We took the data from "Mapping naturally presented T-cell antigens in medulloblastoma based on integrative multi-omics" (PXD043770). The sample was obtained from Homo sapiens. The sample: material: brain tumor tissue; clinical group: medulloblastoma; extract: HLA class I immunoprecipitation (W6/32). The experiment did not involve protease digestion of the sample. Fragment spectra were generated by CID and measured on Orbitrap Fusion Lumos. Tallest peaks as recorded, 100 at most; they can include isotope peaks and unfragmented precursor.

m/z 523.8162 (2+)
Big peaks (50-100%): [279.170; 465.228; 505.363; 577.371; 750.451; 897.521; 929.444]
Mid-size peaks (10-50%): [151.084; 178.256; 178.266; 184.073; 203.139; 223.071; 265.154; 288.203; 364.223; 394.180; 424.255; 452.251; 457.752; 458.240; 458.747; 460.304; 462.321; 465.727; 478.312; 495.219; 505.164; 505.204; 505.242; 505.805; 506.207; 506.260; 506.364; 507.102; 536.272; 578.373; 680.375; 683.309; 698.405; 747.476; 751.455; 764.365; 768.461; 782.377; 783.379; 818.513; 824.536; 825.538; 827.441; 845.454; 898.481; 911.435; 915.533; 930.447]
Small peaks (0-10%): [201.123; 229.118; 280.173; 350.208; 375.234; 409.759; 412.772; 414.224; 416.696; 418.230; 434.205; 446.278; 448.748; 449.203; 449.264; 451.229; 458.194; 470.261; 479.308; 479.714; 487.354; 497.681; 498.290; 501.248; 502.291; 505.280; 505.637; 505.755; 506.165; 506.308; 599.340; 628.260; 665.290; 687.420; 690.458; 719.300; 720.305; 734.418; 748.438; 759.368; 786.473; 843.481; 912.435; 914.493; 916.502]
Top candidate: EVAGIKGIFL, 0.99
Modifications: none
Formula: C50H83N11O13
Calculated mass: 1045.6172 Da
Error: +0.6 ppm
Explained intensity: 26%
Bond coverage: 6 of 9
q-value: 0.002
From protein: VPS10 domain-containing receptor SorCS3 (SORCS3, Q9UPU3)
Position in protein: 494-503
Protein's organism: Homo sapiens
Residues the ladder does not order: E1-V2, K6-I8
Marked peaks: 201.123 [a2], 229.118 [b2], 279.170 [y2], 280.173 [y2 isotope], 409.759 [y8^2+], 446.278 [int. KGIF], 449.264 [b9-H2O^2+], 452.251 [b5-H2O], 470.261 [b5], 577.371 [y5], 578.373 [y5 isotope], 690.458 [y6], 747.476 [y7], 750.451 [b8-H2O], 751.455 [b8-H2O isotope], 768.461 [b8], 818.513 [y8], 897.521 [b9-H2O], 915.533 [b9]